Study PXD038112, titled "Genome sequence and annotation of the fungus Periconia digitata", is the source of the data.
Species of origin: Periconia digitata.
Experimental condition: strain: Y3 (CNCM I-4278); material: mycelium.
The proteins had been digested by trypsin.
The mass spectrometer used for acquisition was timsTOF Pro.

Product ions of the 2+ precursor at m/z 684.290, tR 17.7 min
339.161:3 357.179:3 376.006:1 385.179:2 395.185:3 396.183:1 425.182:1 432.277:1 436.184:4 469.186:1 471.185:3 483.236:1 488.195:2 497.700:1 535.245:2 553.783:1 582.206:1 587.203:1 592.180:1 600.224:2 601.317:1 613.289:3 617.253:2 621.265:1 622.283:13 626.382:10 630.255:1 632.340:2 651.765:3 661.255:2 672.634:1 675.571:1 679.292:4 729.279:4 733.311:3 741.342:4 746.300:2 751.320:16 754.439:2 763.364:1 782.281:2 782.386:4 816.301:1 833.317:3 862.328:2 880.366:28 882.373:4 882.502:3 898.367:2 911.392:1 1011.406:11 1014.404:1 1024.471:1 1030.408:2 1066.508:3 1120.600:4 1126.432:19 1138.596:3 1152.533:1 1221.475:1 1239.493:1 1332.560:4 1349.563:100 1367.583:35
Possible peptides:
- QLDMEESVC[Carbamidomethyl]EK 99%
Modifications: carbamidomethylation on C9
Molecular formula: C54H90N14O23S2
Share of listed intensity explained: 35%
Backbone bonds with an ion: 8 of 10
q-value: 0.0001
Order not fixed by the main ion series: Q1-L2, C9-E10
Peak identities:
880.366	y_7+
1126.432	y_9+
751.320	y_6+
622.283	y_5+
1011.406	y_8+
436.184	y_3+
729.279	b_6-NH3+
357.179	b_3+
833.317	b_7+
471.185	b_4-NH3+
339.161	b_3-H2O+
733.311	y_6-H2O+
600.224	b_5-NH3+
535.245	y_4+
746.300	b_6+
617.253	b_5+
816.301	b_7-NH3+
1221.475	b_10+
497.700	y_8-NH3++